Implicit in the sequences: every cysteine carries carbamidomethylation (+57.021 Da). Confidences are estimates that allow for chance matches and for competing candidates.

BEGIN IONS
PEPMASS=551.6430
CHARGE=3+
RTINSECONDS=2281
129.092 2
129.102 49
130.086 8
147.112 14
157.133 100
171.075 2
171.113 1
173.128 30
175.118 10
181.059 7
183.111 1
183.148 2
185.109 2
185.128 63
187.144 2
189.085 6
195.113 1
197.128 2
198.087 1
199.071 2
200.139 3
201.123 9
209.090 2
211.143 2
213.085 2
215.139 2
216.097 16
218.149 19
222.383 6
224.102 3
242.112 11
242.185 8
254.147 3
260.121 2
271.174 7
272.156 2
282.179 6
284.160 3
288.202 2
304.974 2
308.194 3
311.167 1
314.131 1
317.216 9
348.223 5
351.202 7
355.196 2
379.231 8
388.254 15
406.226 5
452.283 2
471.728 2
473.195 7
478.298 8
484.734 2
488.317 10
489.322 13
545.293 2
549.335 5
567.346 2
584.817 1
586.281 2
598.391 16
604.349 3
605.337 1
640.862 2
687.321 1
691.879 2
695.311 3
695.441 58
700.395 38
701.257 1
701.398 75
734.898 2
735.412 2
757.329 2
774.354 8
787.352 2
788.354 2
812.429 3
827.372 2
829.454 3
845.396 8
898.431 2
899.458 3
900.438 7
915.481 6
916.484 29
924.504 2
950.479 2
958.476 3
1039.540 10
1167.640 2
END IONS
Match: IASTLKDNDPPIAVAK (firm)
Chemical formula: C73H125N19O24
Monoisotopic mass: 1651.9145 Da
Mass error: -4.4 ppm
Matched intensity: 58%
Cleavages seen: 12 of 15
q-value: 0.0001
Species: Mus musculus
Peak annotations:
m/z 129.102: y1-18
m/z 130.086: y1-17
m/z 147.112: y1
m/z 157.133: a2
m/z 171.075: internal ST-18
m/z 171.113: internal AV
m/z 183.148: internal PI-28
m/z 185.128: b2
m/z 187.144: internal TL-28
m/z 189.085: internal ST
m/z 195.113: internal PP
m/z 197.128: internal TL-18
m/z 200.139: y2-18
m/z 201.123: y2-17
m/z 211.143: internal PI
m/z 213.085: internal DP
m/z 215.139: internal TL
m/z 218.149: y2
m/z 242.112: internal AST-18
m/z 242.185: internal LK
m/z 254.147: b3-18
m/z 260.121: internal AST
m/z 272.156: b3
m/z 282.179: internal PIA
m/z 308.194: internal PPI
m/z 317.216: y3
m/z 348.223: y7(2+)
m/z 355.196: b4-18
m/z 379.231: internal PPIA
m/z 388.254: y4
m/z 452.283: internal PIAVA
m/z 473.195: internal KDND
m/z 478.298: internal PPIAV
m/z 549.335: internal PPIAVA
m/z 598.391: y6
m/z 640.862: y12(2+)
m/z 695.441: y7
m/z 734.898: y14(2+)
m/z 924.504: y9
m/z 958.476: b9
m/z 1039.540: y10
m/z 1167.640: y11

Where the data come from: The sample material stems from Mus musculus. Recorded for this sample: material: male germ cells; fraction: fraction 2. The digest was prepared with trypsin. Measured on Q Exactive HF (HCD).